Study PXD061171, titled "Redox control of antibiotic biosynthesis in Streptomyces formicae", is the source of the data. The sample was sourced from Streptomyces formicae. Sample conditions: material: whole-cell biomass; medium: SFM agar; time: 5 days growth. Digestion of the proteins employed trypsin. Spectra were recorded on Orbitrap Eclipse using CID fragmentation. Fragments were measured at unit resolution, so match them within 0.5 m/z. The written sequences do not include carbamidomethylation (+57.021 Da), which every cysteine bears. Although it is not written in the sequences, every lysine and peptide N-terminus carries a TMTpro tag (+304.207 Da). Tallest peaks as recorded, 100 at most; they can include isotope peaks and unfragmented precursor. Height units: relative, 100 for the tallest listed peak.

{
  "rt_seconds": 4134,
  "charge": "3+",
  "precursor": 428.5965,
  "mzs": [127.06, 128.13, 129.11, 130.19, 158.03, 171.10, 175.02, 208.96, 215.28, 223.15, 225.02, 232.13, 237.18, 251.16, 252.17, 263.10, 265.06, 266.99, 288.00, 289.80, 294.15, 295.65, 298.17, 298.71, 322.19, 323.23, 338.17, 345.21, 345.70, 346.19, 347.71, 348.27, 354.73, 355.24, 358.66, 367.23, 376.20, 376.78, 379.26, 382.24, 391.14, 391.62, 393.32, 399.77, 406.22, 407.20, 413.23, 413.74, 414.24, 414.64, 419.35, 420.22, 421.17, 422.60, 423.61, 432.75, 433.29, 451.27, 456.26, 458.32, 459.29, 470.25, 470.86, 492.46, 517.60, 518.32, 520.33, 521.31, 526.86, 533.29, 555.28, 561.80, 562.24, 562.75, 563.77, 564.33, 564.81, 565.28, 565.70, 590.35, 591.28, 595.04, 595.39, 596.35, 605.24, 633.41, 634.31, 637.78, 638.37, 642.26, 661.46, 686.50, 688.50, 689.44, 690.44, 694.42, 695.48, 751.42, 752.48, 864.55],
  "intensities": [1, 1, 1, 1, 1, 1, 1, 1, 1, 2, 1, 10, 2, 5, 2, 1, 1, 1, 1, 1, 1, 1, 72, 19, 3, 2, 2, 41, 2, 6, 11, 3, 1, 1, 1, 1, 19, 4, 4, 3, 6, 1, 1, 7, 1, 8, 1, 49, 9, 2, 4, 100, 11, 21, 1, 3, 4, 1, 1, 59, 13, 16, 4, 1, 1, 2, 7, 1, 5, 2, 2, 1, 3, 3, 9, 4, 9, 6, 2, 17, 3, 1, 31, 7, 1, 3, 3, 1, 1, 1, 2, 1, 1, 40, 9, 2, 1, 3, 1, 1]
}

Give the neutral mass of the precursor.
From (m/z − 1.00728) × 3 we get 1282.768 Da.

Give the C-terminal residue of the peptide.
Arginine, written R.

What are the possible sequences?
DLGVHLLGR [0.99]

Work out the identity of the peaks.
232.13 = y2, 345.21 = y3, 458.32 = y4, 595.39 = y5, 298.17 = y5²⁺, 347.71 = y6²⁺, 751.42 = y7, 376.20 = y7²⁺, 432.75 = y8²⁺, 420.22 = b1, 533.29 = b2, 590.35 = b3, 689.44 = b4, 413.74 = b5²⁺, 470.25 = b6²⁺, 526.86 = b7²⁺, 422.60 = parent-H2O³⁺, 421.17 = b1 isotope, 459.29 = y4 isotope, 591.28 = b3 isotope, 596.35 = y5 isotope, 690.44 = b4 isotope, 752.48 = y7 isotope

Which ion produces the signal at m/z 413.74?
The ion observed at m/z 413.74 is b5²⁺. It represents the first 5 residues (DLGVH), charge 2+.

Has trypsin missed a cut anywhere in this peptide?
None present.

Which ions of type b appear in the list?
b1, b2, b3, b4, b5, b6 and b7.